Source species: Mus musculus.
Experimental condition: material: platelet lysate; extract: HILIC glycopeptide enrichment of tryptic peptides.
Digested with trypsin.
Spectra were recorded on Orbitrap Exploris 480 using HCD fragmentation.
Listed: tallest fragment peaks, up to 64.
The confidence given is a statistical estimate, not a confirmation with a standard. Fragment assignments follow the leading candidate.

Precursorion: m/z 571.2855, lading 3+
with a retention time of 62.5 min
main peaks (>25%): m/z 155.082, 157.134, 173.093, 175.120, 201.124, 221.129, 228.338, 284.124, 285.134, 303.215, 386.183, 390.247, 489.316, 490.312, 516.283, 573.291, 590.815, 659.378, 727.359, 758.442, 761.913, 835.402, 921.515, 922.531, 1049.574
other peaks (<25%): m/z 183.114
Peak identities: 155.08 -> b2-H2O, 173.09 -> b2, 175.12 -> y1, 284.12 -> b3-H2O, 303.22 -> y2, 516.28 -> y8-H2O 2+, 590.82 -> y9 2+, 659.38 -> y5, 758.44 -> y6, 921.52 -> y7, 1049.57 -> y8
Top candidate: ATEVMMQYVENLKR, 0.90
Calculated mass: 1710.8433 Da; Matched intensity: 52%; Bond coverage: 8 of 13; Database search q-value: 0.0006; Protein match: Inositol 1,4,5-triphosphate receptor associated 1 (Irag1, Q9WUX5); Residues: 618-631; Taxon: Mus musculus; Neutral mass: 1710.835 Da